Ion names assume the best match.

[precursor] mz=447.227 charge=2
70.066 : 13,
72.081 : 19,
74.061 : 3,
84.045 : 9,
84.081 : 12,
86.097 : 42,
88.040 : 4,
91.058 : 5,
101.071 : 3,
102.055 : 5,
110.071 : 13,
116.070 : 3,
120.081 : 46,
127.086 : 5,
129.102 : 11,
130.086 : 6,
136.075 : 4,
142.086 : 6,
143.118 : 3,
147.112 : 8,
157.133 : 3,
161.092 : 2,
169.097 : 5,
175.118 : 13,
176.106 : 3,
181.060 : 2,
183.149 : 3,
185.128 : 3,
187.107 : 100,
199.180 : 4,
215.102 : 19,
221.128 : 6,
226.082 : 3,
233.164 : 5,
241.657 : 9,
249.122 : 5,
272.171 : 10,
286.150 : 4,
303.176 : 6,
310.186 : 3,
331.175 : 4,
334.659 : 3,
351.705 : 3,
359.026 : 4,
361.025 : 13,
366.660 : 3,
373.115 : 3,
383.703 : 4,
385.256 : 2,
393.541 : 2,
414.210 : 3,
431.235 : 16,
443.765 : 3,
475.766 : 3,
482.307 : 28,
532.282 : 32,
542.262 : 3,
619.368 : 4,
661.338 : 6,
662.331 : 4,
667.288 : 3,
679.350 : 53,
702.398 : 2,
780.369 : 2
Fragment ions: 187.107: a_2 | 679.350: y_5 | 120.081: F immonium | 532.282: y_4 | 72.081: V immonium | 215.102: b_2 | 431.235: y_3 | 175.118: y_1 | 84.045: Q-NH3 immonium | 221.128: internal FT-CO | 661.338: y_5-H2O | 303.176: y_2 | 249.122: internal FT | 331.175: y_5-H2O 2+ | 88.040: a_1 | 286.150: y_2-NH3 | 101.071: Q immonium | 74.061: T immonium | 414.210: y_3-NH3
Peptide call: DVFTQQR
How sure: firm, 99%
Modifications: none; Explained intensity: 56%; Bonds covered: 5 of 6; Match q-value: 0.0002; Protein's organism: Saccharomyces cerevisiae; Measured neutral mass: 892.439 Da; Order not fixed by the main ion series: D1-V2

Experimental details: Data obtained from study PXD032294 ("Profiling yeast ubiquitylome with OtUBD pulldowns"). organism=Saccharomyces cerevisiae. Sample conditions: material: whole cell lysate, affinity pulldown eluate; medium: YPD; time: mid-exponential phase. Protease: trypsin. MS/MS acquired on Q Exactive.